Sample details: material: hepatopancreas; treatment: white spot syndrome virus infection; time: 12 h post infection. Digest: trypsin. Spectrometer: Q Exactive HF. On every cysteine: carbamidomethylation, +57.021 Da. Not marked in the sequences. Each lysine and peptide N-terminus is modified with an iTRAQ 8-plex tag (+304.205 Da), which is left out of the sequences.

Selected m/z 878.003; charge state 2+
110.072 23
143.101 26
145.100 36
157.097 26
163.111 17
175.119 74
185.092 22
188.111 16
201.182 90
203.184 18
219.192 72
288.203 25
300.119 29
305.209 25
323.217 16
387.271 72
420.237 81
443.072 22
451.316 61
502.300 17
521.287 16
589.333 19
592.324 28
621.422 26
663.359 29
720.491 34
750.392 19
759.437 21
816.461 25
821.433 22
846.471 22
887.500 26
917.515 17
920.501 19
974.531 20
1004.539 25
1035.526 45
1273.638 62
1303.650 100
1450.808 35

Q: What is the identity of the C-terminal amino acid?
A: The residue is lysine (K).

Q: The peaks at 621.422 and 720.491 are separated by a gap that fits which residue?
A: The interval measures 99.069 and matches valine (V), residue mass 99.068.

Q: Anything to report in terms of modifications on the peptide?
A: No reportable modification.

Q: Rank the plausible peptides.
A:
1. DTAASAVDVGLK, 0.99

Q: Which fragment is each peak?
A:
451.316	y1 +K
621.422	y3 +GL
720.491	y4 +V
420.237	b1 +D
521.287	b2 +T
592.324	b3 +A
663.359	b4 +A
750.392	b5 +S
821.433	b6 +A
920.501	b7 +V
1035.526	b8 +D

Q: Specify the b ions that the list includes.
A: b1, b2, b3, b4, b5, b6, b7 and b8.

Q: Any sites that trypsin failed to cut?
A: No missed sites.

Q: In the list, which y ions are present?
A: y1, y3 and y4.